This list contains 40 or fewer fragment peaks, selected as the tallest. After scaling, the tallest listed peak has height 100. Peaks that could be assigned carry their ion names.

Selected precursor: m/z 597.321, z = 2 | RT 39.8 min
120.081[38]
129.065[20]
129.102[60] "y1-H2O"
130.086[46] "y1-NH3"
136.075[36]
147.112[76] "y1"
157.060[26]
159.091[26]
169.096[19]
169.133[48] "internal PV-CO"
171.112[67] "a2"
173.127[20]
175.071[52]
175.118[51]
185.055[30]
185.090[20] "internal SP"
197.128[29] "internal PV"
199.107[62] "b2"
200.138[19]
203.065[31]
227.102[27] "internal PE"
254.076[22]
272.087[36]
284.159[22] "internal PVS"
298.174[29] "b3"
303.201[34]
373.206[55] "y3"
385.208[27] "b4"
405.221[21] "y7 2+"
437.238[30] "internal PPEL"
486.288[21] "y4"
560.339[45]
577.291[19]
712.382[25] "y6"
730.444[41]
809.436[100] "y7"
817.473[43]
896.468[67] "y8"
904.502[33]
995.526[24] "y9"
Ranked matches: {"TPVSPPELPEK": "confident"}
PTMs: none
Formula: C54H88N12O18
Theoretical neutral mass: 1192.6340 Da
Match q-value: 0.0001
Order not fixed by the main ion series: T1-P2, P6-E7, P9-E10
Looks chimeric with: DSSSSGLGSIGVK [z=2] - b2 203.07, y3 303.20, y6 560.34, y8 730.44, y9 817.47, y10 904.50

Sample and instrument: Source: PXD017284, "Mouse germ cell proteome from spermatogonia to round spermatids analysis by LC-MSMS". Source organism: Mus musculus. Experimental condition: material: male germ cells; fraction: fraction 1. The digest was prepared with trypsin. MS2 spectra: HCD, acquired on Q Exactive HF.